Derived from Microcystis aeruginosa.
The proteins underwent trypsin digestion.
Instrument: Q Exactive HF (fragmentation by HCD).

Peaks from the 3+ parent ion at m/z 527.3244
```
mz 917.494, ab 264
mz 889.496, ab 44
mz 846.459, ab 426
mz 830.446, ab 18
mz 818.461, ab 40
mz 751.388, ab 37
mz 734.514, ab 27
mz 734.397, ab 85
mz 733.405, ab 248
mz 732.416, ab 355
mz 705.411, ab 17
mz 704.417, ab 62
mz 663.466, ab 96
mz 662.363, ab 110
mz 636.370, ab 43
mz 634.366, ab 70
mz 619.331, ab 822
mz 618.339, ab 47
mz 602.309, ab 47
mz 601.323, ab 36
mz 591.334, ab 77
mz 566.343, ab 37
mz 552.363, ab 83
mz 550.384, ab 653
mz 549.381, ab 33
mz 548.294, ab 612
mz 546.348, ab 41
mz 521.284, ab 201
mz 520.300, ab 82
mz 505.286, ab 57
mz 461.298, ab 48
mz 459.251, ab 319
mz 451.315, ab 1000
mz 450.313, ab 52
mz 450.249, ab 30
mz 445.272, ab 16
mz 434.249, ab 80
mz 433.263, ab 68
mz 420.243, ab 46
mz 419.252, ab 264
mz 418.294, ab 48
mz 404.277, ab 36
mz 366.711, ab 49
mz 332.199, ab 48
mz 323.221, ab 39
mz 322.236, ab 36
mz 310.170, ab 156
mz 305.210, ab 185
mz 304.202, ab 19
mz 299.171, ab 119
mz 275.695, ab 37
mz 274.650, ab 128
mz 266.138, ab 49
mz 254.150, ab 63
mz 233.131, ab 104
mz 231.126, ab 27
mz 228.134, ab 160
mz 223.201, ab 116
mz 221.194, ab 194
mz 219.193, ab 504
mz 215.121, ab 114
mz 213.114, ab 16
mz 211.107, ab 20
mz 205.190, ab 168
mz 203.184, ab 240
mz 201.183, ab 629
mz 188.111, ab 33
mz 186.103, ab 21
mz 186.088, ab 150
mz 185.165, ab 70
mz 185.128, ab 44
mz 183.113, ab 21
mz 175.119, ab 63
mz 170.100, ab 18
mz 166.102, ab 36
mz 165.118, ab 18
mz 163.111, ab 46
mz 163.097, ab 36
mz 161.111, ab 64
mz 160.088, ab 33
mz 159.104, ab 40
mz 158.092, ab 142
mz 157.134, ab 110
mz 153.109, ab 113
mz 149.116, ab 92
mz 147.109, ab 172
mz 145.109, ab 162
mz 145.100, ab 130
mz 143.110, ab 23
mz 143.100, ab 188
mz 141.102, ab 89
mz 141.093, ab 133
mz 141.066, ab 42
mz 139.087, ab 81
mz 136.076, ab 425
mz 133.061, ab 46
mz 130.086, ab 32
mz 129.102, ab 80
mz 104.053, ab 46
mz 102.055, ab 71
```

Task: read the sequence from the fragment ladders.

Neutral precursor mass: 1578.951 Da, from m/z 527.3244 at charge 3+.

y ions in order from the C-terminus, measured from water plus a proton (19.018):
y1 451.315: +432.297 = K(+304.21)
y2 550.384: +99.069 = V
y3 663.466: +113.082 = L/I
MH+ minus the last y ion: 916.49 = an open gap

In the b series, reading runs from the N-terminus and begins at a proton (1.007):
b1 419.252: +418.245 = N with the terminal +304.21
b2 548.294: +129.042 = E
b3 619.331: +71.037 = A
b4 732.416: +113.085 = L/I
b5 846.459: +114.043 = N
b6 917.494: +71.035 = A
Beyond the last b ion, up to the whole peptide (MH+, less water): 644.45 = an open gap

The peptide (itraq8)-NEALNAIVK(itraq8) is the match, with a theoretical mass of 1578.955 Da. The steps do not tell L from I, so the letters chosen there are not shown by the ladders.

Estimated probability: 99%
Assigned peaks: y1 451.315, b3 619.331, y2 550.384, b2 548.294, b5 846.459, b4 732.416, b6 917.494, b1 419.252, tag ion 305.210, internal ALN 299.171, y3 663.466, a2 520.300, a3 591.334, imm(E) 102.055, a4 704.417, b3-NH3 602.309, a6 889.496, a5 818.461, y2++ 275.695, b3-H2O 601.323